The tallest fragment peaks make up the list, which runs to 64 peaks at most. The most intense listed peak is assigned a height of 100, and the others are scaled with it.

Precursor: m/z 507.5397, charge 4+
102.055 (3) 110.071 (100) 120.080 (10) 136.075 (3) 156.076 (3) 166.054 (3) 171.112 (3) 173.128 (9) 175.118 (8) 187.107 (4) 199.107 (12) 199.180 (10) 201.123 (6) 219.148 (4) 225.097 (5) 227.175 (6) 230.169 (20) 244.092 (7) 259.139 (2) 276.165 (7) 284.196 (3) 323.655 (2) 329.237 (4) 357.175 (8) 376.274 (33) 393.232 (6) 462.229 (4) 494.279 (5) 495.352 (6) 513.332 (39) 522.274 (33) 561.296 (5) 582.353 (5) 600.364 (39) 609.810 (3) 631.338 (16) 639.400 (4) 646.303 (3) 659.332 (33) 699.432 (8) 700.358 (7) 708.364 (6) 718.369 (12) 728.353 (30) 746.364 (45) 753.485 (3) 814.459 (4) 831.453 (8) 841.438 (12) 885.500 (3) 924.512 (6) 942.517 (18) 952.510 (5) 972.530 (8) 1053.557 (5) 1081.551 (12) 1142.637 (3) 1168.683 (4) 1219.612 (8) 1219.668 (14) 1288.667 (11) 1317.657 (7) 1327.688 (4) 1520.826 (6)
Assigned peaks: 376.274 = y1 | 513.332 = y2 | 600.364 = y3 | 699.432 = y4 | 814.459 = y5 | 885.500 = y6 | 942.517 = y7 | 1168.683 = y9 | 393.232 = b1 | 522.274 = b2 | 659.332 = b3 | 746.364 = b4 | 972.530 = b6 | 1142.637 = b8 | 582.353 = y3-18 | 924.512 = y7-18 | 728.353 = b4-18 | 841.438 = b5-18 | 494.279 = a2 | 631.338 = a3 | 718.369 = a4 | 171.112 = LG internal | 173.128 = SI-28 internal | 187.107 = VS internal | 199.180 = IL-28 internal | 201.123 = SI internal | 225.097 = HS internal | 227.175 = IL internal | 244.092 = GAD internal | 284.196 = LLG internal | 357.175 = LGAD internal | 102.055 = imm(E) | 110.071 = imm(H) | 136.075 = imm(Y) | 230.169 = cleaved tag
Best match: [TMT6plex]-YEHSILLGADVSHK[TMT6plex] (prob. 99%)
Modifications: a TMT 6/10/11-plex tag on the N-terminus and a TMT 6/10/11-plex tag on K14; Elemental formula: C86[13C]8H149N21[15N]2O26; Mass error: +2.2 ppm; Precursor neutral mass: 2026.130 Da; Order not shown by the fragments: none

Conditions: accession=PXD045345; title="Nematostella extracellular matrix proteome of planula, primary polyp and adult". The sample was obtained from Nematostella vectensis. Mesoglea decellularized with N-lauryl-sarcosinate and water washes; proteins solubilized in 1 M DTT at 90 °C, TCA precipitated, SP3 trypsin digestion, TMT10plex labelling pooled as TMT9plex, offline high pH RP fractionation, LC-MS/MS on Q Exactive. Sample conditions: material: decellularized mesoglea (extracellular matrix). Cleavage enzyme: trypsin. Which instrument? Q Exactive.